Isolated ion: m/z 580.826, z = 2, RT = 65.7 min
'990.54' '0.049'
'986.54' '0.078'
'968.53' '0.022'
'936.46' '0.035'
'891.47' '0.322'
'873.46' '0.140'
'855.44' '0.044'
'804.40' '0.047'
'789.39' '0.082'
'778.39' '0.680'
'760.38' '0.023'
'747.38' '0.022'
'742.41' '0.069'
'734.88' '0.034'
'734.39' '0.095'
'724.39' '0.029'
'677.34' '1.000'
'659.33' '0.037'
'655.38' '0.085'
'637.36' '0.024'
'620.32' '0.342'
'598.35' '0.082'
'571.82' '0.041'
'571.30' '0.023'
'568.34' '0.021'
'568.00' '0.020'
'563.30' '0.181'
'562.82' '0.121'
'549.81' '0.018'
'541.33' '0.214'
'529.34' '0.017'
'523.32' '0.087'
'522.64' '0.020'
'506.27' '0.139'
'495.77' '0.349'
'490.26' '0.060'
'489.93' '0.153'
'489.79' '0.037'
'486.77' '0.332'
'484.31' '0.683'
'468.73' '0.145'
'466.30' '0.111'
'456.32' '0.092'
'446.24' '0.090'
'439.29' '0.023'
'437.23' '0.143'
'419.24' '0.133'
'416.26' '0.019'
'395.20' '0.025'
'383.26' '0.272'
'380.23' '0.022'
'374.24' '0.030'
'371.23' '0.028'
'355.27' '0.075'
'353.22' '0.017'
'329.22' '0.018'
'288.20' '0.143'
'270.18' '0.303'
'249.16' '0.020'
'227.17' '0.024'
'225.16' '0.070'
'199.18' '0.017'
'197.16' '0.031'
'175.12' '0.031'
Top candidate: GIVLTGGGSMLR - confident
PTMs: none | Monoisotopic mass: 1159.6383 Da | Bonds covered: 10 of 11 | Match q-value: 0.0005 | Measured neutral mass: 1159.637 Da | Residues the ladder does not order: G1-I2
Peak labels:
m/z 175.12: y1
m/z 270.18: b3
m/z 288.20: y2
m/z 355.27: a4
m/z 371.23: int(VLTG)
m/z 383.26: b4
m/z 419.24: y3
m/z 437.23: y9-18^2+
m/z 446.24: y9^2+
m/z 456.32: a5
m/z 466.30: b5-18
m/z 484.31: b5
m/z 486.77: y10-18^2+
m/z 495.77: y10^2+
m/z 506.27: y4
m/z 523.32: b6-18
m/z 541.33: b6
m/z 563.30: y5
m/z 571.82: p-18^2+
m/z 598.35: b7
m/z 620.32: y6
m/z 637.36: b8-18
m/z 655.38: b8
m/z 659.33: y7-18
m/z 677.34: y7
m/z 724.39: b9-18
m/z 742.41: b9
m/z 760.38: y8-18
m/z 778.39: y8
m/z 855.44: b10-18
m/z 873.46: b10
m/z 891.47: y9
m/z 968.53: b11-18
m/z 986.54: b11
m/z 990.54: y10

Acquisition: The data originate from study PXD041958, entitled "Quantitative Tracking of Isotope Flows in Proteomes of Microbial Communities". Sample conditions: organism: acid mine drainage microbial community; material: biofilm; time: time point 0; setting: laboratory bioreactor, 40 °C, aerobic. Proteins were digested with trypsin. Which instrument and fragmentation? LTQ Orbitrap Velos and CID.